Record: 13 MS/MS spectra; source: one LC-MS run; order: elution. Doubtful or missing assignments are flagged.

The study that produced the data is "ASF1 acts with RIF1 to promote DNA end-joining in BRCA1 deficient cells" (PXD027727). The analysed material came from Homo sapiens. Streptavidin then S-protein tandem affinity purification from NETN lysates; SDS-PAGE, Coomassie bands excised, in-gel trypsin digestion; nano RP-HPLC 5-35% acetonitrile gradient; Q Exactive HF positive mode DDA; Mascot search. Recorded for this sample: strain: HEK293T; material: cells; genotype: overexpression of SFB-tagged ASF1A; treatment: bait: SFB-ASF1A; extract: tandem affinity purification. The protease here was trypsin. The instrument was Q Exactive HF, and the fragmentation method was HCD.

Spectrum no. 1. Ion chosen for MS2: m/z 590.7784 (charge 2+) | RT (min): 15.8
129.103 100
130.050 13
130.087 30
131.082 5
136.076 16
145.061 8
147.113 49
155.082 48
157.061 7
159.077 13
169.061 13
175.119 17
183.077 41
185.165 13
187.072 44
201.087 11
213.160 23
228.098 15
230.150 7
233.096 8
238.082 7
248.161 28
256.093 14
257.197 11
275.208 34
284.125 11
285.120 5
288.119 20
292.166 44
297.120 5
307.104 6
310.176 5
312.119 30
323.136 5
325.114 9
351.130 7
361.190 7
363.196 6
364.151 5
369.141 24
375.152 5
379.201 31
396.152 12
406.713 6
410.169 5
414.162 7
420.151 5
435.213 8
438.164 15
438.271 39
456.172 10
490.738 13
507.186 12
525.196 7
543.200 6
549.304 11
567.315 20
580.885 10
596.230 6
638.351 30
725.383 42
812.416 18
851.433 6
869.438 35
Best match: EAE(-h2o)GSSAEYKK (probable, 90%)
Ions assigned:
129.103	y1-H2O+
130.087	y1-NH3+
131.082	internal SA-CO
136.076	Y immonium
145.061	internal GS
147.113	y1+
159.077	internal SA
169.061	internal E(-h2o)G
183.077	b2-H2O+
201.087	b2+
238.082	internal E(-h2o)GS-H2O
256.093	internal E(-h2o)GS
257.197	y2-H2O+
275.208	y2+
284.125	a3+
288.119	internal SAE
292.166	internal YK
312.119	b3+
351.130	b4-H2O+
363.196	y6++
364.151	internal AEY
369.141	b4+
375.152	internal SSAE
406.713	y7++
438.164	b5-H2O+
438.271	y3+
456.172	b5+
490.738	y9++
525.196	b6-H2O+
543.200	b6+
549.304	y4-H2O+
567.315	y4+
596.230	b7-H2O+
638.351	y5+
725.383	y6+
812.416	y7+
851.433	y8-H2O+
869.438	y8+

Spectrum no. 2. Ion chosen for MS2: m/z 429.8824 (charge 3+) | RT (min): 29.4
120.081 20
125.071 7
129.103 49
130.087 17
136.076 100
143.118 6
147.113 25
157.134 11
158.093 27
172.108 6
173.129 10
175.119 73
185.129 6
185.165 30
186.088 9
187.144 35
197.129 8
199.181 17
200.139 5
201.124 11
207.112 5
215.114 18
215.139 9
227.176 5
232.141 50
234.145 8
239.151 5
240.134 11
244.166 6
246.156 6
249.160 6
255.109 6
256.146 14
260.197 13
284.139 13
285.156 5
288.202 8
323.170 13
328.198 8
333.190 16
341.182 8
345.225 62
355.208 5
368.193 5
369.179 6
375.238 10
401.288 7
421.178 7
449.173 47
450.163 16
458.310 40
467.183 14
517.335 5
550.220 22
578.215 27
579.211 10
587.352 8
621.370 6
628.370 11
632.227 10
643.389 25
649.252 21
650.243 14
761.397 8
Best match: QKADEAYLIGR + an aluminium ion in place of three protons (+23.958 Da) (site open) (probable, 90%)
Ions assigned:
136.076	Y immonium
158.093	y1-NH3+
175.119	y1+
199.181	internal LI-CO
200.139	internal KA
215.114	y2-NH3+
227.176	internal LI
232.141	y2+
239.151	b2-H2O+
240.134	b2-NH3+
328.198	b3+
345.225	y3+
449.173	b4-H2O+
458.310	y4+
467.183	b4+
578.215	b5-H2O+
621.370	y5+
649.252	b6-H2O+
650.243	b6-NH3+

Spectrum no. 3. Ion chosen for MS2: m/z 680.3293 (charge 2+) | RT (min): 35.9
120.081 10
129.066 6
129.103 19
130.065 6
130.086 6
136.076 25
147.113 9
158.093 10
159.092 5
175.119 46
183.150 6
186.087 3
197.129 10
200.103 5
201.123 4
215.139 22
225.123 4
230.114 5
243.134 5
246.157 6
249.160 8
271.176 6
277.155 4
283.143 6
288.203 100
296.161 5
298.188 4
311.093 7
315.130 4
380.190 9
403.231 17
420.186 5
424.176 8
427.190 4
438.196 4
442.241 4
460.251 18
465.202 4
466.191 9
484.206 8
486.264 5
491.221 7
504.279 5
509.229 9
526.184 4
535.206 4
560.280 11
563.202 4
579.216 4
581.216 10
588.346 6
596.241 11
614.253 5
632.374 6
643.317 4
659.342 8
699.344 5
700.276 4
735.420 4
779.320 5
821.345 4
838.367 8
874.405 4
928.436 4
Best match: EIAQDFKTDLR + an aluminium ion in place of three protons (+23.958 Da) (site open) (probable, 90%)
Ions assigned:
120.081	F immonium
158.093	y1-NH3+
175.119	y1+
200.103	internal AQ
271.176	y2-NH3+
288.203	y2+
315.130	internal AQD
403.231	y3+
438.196	a4+
466.191	b4+
486.264	y4-H2O+
504.279	y4+
563.202	b5-H2O+
581.216	b5+
632.374	y5+
838.367	b7-H2O+

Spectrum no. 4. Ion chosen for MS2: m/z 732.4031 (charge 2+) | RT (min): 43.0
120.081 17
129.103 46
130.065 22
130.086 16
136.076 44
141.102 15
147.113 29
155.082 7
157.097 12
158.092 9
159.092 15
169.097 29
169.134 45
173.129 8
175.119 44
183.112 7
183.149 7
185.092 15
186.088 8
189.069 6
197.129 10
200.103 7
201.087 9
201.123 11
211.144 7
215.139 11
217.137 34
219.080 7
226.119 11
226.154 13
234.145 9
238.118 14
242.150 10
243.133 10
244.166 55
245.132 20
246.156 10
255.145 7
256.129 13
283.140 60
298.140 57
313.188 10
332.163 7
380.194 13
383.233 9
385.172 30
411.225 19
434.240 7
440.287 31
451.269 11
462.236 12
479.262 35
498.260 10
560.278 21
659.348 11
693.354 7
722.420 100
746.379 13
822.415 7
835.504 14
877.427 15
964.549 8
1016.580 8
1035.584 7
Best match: LMSPAEIPGQPVPK (confident, 99%)
Ions assigned:
129.103	y1-H2O+
130.086	y1-NH3+
147.113	y1+
217.137	a2+
226.154	y2-H2O+
238.118	internal SPA-H2O
244.166	y2+
245.132	b2+
256.129	internal SPA
283.140	internal PGQ
298.140	internal PAE
332.163	b3+
380.194	internal PGQP
385.172	internal SPAE
411.225	internal PAEI
440.287	y4+
479.262	internal PGQPV
722.420	y7+
835.504	y8+
964.549	y9+
1035.584	y10+

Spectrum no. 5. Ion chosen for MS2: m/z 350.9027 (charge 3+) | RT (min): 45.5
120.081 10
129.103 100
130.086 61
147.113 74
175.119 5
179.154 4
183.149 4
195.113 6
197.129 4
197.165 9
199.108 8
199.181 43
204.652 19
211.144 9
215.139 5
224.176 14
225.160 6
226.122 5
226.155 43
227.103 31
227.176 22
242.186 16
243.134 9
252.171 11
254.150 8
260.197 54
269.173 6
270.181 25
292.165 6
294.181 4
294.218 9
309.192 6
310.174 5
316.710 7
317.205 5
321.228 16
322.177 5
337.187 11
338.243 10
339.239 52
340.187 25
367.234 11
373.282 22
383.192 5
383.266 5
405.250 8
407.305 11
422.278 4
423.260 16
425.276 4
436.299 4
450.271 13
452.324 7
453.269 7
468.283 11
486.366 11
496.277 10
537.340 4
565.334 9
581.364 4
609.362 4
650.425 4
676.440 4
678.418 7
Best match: PKLPELLLK (confident, 99%)
Ions assigned:
129.103	y1-H2O+
130.086	y1-NH3+
147.113	y1+
226.155	b2+
242.186	y2-H2O+
260.197	y2+
321.228	b3-H2O+
322.177	internal LPE-H2O
339.239	b3+
340.187	internal LPE
373.282	y3+
453.269	internal LPEL
468.283	internal KLPE
486.366	y4+
537.340	a5+
565.334	b5+
650.425	a6+
678.418	b6+

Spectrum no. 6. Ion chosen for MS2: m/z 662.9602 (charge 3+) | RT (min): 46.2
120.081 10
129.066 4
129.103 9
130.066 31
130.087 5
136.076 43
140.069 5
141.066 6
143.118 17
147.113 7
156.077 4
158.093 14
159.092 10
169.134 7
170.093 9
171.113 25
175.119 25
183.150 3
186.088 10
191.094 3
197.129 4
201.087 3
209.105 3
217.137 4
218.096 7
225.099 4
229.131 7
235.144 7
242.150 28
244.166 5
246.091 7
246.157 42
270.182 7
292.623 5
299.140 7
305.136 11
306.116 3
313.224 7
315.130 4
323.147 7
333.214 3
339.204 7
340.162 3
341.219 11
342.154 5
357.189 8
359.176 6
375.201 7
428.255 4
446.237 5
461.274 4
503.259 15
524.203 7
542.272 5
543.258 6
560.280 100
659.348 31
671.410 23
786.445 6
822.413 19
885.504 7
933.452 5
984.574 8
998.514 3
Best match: unassigned

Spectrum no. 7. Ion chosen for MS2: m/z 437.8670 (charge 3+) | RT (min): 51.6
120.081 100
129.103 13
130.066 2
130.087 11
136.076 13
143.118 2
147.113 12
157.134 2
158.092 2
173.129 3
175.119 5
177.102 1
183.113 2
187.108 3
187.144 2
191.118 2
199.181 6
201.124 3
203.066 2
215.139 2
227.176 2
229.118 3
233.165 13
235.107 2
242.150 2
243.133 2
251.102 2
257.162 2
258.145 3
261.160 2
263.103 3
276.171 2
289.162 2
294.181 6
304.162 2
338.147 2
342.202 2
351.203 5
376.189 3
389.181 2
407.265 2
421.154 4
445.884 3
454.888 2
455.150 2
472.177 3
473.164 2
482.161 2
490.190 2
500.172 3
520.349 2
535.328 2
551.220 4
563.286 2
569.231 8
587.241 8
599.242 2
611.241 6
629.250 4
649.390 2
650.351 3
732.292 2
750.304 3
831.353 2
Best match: FLSDVYPDGFK plus an aluminium ion in place of three protons (+23.958 Da), site not determined (probable, 90%)
Ions assigned:
120.081	F immonium
129.103	y1-H2O+
130.087	y1-NH3+
136.076	Y immonium
147.113	y1+
173.129	internal LS-CO
183.113	internal LS-H2O
201.124	internal LS
203.066	internal SD
233.165	a2+
261.160	b2+
276.171	y2-H2O+
294.181	y2+
351.203	y3+
472.177	y4-H2O+
473.164	y4-NH3+
490.190	y4+
569.231	y5-H2O+
587.241	y5+
732.292	y6-H2O+
750.304	y6+

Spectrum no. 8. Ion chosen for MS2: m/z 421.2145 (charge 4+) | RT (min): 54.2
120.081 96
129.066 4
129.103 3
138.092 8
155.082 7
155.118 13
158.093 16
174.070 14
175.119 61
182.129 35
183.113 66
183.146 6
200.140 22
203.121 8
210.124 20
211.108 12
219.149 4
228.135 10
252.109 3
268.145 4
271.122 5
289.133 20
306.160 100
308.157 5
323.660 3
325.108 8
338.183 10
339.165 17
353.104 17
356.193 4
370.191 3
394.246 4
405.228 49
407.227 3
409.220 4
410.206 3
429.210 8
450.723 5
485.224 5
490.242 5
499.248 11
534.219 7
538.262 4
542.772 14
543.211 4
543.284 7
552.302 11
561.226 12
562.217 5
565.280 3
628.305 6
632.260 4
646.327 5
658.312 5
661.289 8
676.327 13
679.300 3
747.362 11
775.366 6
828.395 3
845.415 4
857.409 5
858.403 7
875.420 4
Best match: QVQAEVPGSPIFVMR, carrying an aluminium ion in place of three protons (+23.958 Da) at an undetermined site (probable, 90%)
Ions assigned:
120.081	F immonium
155.082	internal PG
158.093	y1-NH3+
175.119	y1+
200.140	a2+
210.124	b2-H2O+
211.108	b2-NH3+
228.135	b2+
289.133	y2-NH3+
306.160	y2+
338.183	b3-H2O+
339.165	b3-NH3+
353.104	internal QAE(al)
356.193	b3+
405.228	y3+
409.220	b4-H2O+
410.206	b4-NH3+
552.302	y4+
562.217	b5-H2O+
628.305	y11++
661.289	b6-H2O+
679.300	b6+

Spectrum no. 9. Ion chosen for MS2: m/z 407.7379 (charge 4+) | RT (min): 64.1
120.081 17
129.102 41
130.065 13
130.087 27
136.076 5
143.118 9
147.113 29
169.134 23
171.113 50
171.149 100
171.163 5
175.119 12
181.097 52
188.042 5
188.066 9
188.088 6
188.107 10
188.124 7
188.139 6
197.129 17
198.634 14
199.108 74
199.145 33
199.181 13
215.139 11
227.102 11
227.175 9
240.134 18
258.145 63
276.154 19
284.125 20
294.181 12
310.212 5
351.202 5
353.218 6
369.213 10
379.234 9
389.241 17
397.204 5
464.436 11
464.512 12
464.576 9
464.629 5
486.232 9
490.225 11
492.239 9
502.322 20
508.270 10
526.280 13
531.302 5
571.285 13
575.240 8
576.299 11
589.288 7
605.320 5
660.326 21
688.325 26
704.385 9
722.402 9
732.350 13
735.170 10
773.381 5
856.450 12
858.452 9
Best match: no reliable match

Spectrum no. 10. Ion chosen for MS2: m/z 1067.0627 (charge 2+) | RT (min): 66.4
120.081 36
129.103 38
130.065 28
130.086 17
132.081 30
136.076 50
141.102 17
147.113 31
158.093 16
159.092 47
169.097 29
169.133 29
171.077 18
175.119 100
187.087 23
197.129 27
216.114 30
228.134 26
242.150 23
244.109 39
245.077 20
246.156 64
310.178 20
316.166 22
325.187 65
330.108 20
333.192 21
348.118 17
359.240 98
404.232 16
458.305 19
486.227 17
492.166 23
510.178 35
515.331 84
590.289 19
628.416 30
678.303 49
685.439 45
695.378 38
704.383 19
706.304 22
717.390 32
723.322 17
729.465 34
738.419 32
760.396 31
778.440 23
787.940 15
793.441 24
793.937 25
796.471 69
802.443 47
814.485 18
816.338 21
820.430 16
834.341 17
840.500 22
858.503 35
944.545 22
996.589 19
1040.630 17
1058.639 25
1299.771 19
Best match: EDLQPVQIQSLETLGVLAR plus an aluminium ion in place of three protons (+23.958 Da), site not determined (probable, 90%)
Ions assigned:
158.093	y1-NH3+
175.119	y1+
246.156	y2+
325.187	internal QPV
359.240	y3+
458.305	y4+
492.166	b4-H2O+
510.178	b4+
515.331	y5+
628.416	y6+
678.303	a6+
706.304	b6+
729.465	y7+
816.338	b7-H2O+
840.500	y8-H2O+
858.503	y8+
1040.630	y10-H2O+
1058.639	y10+
1299.771	y12+

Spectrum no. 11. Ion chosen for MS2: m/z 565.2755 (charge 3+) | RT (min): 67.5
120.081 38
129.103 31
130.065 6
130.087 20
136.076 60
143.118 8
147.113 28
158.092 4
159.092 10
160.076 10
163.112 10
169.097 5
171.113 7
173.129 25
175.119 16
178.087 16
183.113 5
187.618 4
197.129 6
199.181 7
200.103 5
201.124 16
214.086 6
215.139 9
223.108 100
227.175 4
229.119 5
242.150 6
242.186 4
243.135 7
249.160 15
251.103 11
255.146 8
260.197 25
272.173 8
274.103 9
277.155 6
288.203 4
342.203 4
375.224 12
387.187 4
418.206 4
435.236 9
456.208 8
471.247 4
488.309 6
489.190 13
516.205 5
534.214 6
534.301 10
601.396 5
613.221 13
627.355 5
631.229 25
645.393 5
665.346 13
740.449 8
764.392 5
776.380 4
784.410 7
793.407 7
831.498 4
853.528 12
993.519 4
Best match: SYLENPAFM(ox)LLDLK with an aluminium ion in place of three protons (+23.958 Da) (unlocalised) (likely, 80%); alternatively SYLENP(ox)AFMLLDLK + an aluminium ion in place of three protons (+23.958 Da) (site open) (unlikely, 5%)
These differ only in where the modification sits.
Ions assigned (best match):
120.081	F immonium
129.103	y1-H2O+
130.087	y1-NH3+
136.076	Y immonium
147.113	y1+
169.097	internal PA
199.181	internal LL-CO
201.124	internal LD-CO
223.108	a2+
227.175	internal LL
229.119	internal LD
242.186	y2-H2O+
249.160	internal YL-CO
251.103	b2+
260.197	y2+
277.155	internal YL
342.203	internal LLD
375.224	y3+
488.309	y4+
601.396	y5+
613.221	b5-H2O+
631.229	b5+
831.498	y7-CH4SO+

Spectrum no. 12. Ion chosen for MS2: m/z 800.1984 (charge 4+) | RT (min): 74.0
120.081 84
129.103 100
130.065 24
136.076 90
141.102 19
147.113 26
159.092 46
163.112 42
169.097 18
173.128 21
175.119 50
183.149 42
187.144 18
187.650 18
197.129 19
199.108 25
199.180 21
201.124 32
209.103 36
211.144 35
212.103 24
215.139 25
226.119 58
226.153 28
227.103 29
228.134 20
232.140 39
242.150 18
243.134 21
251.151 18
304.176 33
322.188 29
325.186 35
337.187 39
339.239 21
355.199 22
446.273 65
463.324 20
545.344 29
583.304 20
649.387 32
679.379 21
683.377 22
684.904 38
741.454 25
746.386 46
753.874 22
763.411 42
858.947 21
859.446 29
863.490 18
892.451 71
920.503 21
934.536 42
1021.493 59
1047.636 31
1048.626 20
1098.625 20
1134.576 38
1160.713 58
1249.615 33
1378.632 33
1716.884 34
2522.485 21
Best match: KPEPQVLAALLHALPLKEDLEEW(diox)VTIGR (probable, 90%)
Ions assigned:
159.092	W immonium
169.097	b3-H2O++
173.128	internal VT-CO
175.119	y1+
183.149	internal LP-CO
187.144	internal TI-CO
197.129	internal TI-H2O
199.108	internal PE-CO
201.124	internal VT
209.103	internal HA
211.144	internal LP
215.139	internal TI
226.119	internal PQ
226.153	b2+
227.103	internal PE
228.134	internal QV
232.140	y2+
243.134	internal LE
251.151	internal LH
322.188	internal LHA
325.186	internal PQV
337.187	b3-H2O+
339.239	internal PLK
355.199	b3+
446.273	y4+
545.344	y5+
649.387	b12++
679.379	b6+
684.904	b13++
741.454	b14++
746.386	y6-NH3+
753.874	y12++
763.411	y6+
858.947	y14++
859.446	y14++ isotope
863.490	b8+
892.451	y7+
934.536	b9+
1021.493	y8+
1047.636	b10+
1134.576	y9+
1160.713	b11+
1249.615	y10+
1378.632	y11+
1716.884	y14+

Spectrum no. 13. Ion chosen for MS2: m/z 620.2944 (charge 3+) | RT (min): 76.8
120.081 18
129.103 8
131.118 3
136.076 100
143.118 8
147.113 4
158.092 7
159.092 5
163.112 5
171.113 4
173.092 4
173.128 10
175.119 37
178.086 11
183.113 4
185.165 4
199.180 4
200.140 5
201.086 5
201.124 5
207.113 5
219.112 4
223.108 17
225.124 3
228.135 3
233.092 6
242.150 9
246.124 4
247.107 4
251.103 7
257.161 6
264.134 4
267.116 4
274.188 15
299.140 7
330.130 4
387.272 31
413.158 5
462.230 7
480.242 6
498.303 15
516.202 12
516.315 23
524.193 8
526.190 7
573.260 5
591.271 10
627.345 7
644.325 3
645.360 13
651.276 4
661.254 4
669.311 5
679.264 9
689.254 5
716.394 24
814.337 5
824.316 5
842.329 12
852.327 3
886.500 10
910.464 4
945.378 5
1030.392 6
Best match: unassigned